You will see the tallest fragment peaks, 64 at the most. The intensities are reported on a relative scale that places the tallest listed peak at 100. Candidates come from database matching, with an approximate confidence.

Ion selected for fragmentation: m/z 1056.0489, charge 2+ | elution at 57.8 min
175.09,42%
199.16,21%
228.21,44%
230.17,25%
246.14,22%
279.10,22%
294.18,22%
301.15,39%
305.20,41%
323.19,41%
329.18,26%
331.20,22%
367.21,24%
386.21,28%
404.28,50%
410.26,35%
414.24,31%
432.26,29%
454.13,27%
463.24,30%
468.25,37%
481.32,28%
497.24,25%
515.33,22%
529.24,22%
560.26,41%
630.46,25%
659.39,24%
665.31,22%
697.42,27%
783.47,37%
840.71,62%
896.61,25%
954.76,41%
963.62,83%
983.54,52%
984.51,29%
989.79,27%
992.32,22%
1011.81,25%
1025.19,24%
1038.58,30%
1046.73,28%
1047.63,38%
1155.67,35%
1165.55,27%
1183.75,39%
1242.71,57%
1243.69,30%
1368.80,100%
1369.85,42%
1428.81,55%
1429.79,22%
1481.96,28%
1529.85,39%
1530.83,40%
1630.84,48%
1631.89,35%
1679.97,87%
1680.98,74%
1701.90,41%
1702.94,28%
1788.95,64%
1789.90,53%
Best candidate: SSSGLPTIGQTVSLSEVTYGK
Match confidence: 99%
Chemical formula: C91H151N23O34
Theoretical neutral mass: 2110.0794 Da
Precursor error: +1.8 ppm
Share of listed intensity explained: 37%
Bonds covered: 11 of 20
Protein match: 50S ribosomal protein L2, putative (Tb05.27M3.500, Q57Z57)
Protein positions: 232-252
Protein's organism: Trypanosoma brucei
Order not shown by the fragments: S3-L5, G9-Q10, T11-V12, S15-V17, Y19-K21
Peak assignments: y13 = 1368.80; y16 = 1679.97; y16 iso1 = 1680.98; y16++ = 840.71; y9 = 983.54; a5 = 404.28; b2 = 175.09; y13 iso1 = 1369.85; b4-H2O = 301.15; y11 = 1183.75; y4 = 468.25; y7 = 783.47; b5-H2O = 414.24; b5 = 432.26; y9 iso1 = 984.51; y14 = 1481.96; y8 = 896.61; b7 = 630.46; y3 = 367.21; b6 = 529.24

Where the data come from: Sample organism: Trypanosoma brucei. Conditions of this sample: strain: procyclic form 29-13; material: mitochondrial extract; extract: streptavidin pulldown of biotinylated proteins; genotype: RESC8-TurboID, RESC14 RNAi. Proteins were digested with trypsin. Note that the data were acquired on Orbitrap Fusion Lumos with HCD fragmentation. Fragment m/z values are accurate only to about 0.5.